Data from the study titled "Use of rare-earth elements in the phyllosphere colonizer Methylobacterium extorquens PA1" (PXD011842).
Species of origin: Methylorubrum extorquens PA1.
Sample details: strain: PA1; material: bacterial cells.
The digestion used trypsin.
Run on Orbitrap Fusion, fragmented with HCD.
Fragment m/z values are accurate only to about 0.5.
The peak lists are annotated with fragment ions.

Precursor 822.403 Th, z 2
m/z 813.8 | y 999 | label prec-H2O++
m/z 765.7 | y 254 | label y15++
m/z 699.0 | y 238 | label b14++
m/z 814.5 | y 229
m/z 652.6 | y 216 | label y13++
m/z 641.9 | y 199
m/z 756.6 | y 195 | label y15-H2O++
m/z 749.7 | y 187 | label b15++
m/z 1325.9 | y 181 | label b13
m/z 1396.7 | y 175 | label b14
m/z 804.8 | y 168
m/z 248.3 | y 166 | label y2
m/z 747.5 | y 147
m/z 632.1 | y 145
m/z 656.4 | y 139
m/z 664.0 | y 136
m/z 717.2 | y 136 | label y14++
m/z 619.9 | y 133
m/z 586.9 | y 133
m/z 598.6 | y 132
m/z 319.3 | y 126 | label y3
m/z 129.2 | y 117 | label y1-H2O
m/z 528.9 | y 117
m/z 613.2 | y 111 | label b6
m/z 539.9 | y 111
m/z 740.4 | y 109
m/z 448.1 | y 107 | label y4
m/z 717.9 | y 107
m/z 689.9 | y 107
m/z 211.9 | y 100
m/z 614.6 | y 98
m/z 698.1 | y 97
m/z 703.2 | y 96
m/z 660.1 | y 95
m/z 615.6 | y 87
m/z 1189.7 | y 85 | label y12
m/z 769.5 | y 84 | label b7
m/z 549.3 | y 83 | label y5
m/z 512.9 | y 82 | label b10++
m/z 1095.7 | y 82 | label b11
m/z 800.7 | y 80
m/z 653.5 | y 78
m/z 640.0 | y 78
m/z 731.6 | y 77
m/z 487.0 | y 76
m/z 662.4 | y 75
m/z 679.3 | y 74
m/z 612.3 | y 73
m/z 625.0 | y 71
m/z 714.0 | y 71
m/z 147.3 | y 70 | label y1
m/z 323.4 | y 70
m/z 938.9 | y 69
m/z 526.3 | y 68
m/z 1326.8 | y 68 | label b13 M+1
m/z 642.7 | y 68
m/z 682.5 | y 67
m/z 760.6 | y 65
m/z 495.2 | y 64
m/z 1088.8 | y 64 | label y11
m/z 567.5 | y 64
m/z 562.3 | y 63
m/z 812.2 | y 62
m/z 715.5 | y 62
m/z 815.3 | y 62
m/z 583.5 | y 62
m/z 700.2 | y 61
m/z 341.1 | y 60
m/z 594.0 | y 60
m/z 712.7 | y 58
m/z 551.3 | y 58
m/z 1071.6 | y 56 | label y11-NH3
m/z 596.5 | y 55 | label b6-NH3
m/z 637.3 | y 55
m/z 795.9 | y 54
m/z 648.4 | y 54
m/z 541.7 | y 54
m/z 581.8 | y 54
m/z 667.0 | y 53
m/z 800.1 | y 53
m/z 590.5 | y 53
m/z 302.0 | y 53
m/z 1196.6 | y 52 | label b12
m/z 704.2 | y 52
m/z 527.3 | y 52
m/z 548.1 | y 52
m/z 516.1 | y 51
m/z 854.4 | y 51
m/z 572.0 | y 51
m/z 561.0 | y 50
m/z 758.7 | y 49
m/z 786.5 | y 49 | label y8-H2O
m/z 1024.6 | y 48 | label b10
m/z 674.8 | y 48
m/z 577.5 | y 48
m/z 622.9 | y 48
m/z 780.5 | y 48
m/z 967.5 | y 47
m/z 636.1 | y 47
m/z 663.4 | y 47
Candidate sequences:
- NPENTGRAPSATEATK (confident)
Elemental formula: C66H110N22O27; Calculated mass: 1642.7911 Da; Backbone bonds with an ion: 13 of 15